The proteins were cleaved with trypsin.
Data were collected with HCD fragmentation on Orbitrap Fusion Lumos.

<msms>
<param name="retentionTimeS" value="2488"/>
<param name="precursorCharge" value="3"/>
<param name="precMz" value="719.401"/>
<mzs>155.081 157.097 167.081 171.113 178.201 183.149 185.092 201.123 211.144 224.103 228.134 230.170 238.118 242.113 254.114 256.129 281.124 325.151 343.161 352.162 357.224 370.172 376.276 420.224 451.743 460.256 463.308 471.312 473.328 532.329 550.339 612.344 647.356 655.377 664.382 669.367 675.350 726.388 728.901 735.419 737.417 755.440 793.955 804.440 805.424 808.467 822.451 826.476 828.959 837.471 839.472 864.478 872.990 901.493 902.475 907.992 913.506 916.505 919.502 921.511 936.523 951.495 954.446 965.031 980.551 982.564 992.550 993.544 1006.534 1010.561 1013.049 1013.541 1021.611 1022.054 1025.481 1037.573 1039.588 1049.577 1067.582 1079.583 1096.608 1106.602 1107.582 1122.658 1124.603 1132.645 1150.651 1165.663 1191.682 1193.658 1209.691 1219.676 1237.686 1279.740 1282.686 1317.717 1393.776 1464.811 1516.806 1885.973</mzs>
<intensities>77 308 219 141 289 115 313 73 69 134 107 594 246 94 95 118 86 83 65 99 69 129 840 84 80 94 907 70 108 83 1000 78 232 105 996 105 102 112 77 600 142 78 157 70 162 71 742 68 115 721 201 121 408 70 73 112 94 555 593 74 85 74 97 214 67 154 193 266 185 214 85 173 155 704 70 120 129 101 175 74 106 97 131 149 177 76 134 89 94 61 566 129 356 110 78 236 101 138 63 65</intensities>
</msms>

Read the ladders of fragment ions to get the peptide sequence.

Neutral mass 2155.181 Da (precursor m/z 719.401, 3+).

With water plus a proton (19.018) as the starting point, the y ladder from the C-terminus reads:
y1 376.276: +357.258 = K(+229.16)
y2 463.308: +87.032 = S
y3 550.339: +87.031 = S
y4 664.382: +114.043 = N
y5 735.419: +71.037 = A
y6 822.451: +87.032 = S
y7 919.502: +97.051 = P
y8 1006.534: +87.032 = S
y9 1107.582: +101.048 = T
y11 1317.717: +210.135 = possibly L/I + P
Last y ion to whole peptide (MH+): 838.47 = a gap (residues unknown)

b series, reading in from the N-terminus, initial value a proton (1.007):
b2 171.113: +170.106 = possibly A + V, or G + L/I
b3 228.134: +57.021 = G
b ion 839.472: +611.338 = a gap (residues unknown)
b ion 936.523: +97.051 = P
b ion 1150.651: +214.128 = possibly L/I + T
b ion 1237.686: +87.035 = S

Joining the ladders at b 936.523 and y 1107.582: 113.09 = L/I

Combined: [170.106]G[611.338]PLTSPSANSSK[TMT6plex]. These steps give only the mass of each gap. L = Leu or Ile.

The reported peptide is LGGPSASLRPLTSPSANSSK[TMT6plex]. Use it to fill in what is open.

Gap 170.106 -> LG (170.106)
Gap 611.338 -> PSASLR (611.339)
Total: 2155.180 Da calculated, 2155.181 Da from the precursor.

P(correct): 99%
Fragment ions: y3 550.34; y4 664.38; y2 463.31; y1 376.28; y6 822.45; y14^2+ 837.47; y19^2+ 1022.05; y5 735.42; whole tag 230.17; y7 919.50; a13 1209.69; y16^2+ 916.51; y15^2+ 872.99; b13 1237.69; internal-PS 185.09; internal-PS-CO 157.10; y18^2+ 993.54; internal-PSA-H2O 238.12; y11 1317.72; y4-NH3 647.36; internal-PS-H2O 167.08; y17^2+ 965.03; b9 839.47; y8 1006.53; y19-NH3^2+ 1013.54; y6-NH3 805.42; y13^2+ 793.96; a12 1122.66; y12^2+ 737.42; b2 171.11; internal-GPS-H2O 224.10; b12 1150.65; y9 1107.58; internal-PSAN 370.17; b13-H2O 1219.68; y15-NH3^2+ 864.48; internal-PSA 256.13; internal-PL-CO 183.15; y14-NH3^2+ 828.96; y16-NH3^2+ 907.99; b3 228.13; y7^2+ 460.26; internal-GPS 242.11; b10 936.52; y19-H2O^2+ 1013.05; y3-H2O 532.33; y7-NH3^2+ 451.74; internal-PSASLR 612.34; internal-GP 155.08; y12-NH3^2+ 728.90; b12-H2O 1132.65; y7-NH3 902.48; internal-SL 201.12; y7-H2O 901.49; y6-H2O 804.44; internal-PL 211.14; internal-SLR 357.22; internal-PSAS 343.16